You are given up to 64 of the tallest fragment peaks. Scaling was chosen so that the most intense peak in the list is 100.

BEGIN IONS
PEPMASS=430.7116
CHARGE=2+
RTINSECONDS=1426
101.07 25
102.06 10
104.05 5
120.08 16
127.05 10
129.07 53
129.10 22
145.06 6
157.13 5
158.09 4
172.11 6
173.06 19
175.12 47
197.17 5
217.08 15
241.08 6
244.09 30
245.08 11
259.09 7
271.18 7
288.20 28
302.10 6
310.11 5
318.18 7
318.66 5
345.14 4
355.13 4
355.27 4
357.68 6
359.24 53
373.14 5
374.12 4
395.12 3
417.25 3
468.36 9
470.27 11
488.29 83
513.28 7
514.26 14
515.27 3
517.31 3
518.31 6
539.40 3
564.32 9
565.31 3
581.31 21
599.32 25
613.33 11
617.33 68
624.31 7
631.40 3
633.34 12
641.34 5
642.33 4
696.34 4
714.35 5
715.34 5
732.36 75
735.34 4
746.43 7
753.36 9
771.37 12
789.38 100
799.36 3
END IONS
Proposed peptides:
1. AGDEEALR (99%)
Modified residues: none
Molecular formula: C34H57N11O15
Calculated monoisotopic mass: 859.4036 Da
Precursor mass error: +5.9 ppm
Share of listed intensity explained: 72%
Cleavages seen: 7 of 7
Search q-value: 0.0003
From protein: Uncharacterized protein (C3Y92_01315, A0A4P6HLI5)
Position in protein: 24-31
Neutral mass: 859.409 Da
Peptide ends: one end was not made by the enzyme
Order not shown by the fragments: none
Explained peaks: 789.38 y7; 488.29 y4; 732.36 y6; 617.33 y5; 359.24 y3; 129.07 b2; 175.12 y1; 244.09 b3; 288.20 y2; 101.07 a2; 599.32 y5-H2O; 173.06 int. GD; 771.37 y7-H2O; 470.27 y4-H2O; 102.06 imm E; 271.18 y2-NH3; 259.09 int. EE; 241.08 int. EE-H2O; 145.06 int. GD-CO; 302.10 int. GDE; 357.68 y6-H2O²⁺; 373.14 b4; 714.35 y6-H2O; 345.14 a4; 374.12 int. DEE; 158.09 y1-NH3; 355.13 b4-H2O

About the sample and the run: Sample details: material: cells; genotype: wild type; treatment: electron donor: methanol; dose: 20 mM; medium: sulfate basal medium with cobalt and vitamin B12; time: mid-exponential phase. The protease used was trypsin. Instrument: Orbitrap Exploris 480; fragmentation: HCD.